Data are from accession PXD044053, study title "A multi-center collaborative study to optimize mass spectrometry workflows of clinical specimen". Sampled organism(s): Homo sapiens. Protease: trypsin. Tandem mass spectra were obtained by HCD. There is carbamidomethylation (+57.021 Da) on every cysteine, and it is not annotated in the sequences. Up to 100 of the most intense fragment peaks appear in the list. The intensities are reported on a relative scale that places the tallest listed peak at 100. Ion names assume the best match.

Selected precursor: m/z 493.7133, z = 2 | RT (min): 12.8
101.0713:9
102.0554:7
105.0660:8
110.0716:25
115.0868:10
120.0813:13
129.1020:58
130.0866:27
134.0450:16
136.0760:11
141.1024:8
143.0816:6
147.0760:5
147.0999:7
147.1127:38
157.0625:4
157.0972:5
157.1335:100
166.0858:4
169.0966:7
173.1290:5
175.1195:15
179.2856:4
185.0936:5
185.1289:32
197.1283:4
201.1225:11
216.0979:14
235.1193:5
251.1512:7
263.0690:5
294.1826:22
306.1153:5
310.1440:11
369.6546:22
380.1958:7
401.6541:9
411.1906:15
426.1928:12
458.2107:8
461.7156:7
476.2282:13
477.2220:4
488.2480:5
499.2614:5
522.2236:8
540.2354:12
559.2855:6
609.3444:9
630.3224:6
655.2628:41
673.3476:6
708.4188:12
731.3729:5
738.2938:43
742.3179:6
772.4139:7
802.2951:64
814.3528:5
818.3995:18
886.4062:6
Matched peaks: y(1) = 147.1127, y(2) = 310.1440, y(3) = 411.1906, y(4) = 540.2354, y(5) = 655.2628, y(6) = 802.2951, y(6)^2 = 401.6541, b(2) = 185.1289, y(1)-H2O = 129.1020, y(1)-NH3 = 130.0866, y(4)-H2O = 522.2236, y(6)-CH4SO^2 = 369.6546, a(2) = 157.1335, prec-CH4SO^2 = 461.7156, int. M[Oxidation]D = 263.0690, imm. E = 102.0554
Best candidate: ALM[Oxidation]DETM[Dioxidation]K
Probability correct: 90%
Molecular formula: C38H67N9O17S2; Mass error: +2.4 ppm; Backbone bonds with an ion: 6 of 7; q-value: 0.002; Stretches of unproven order: A1-L2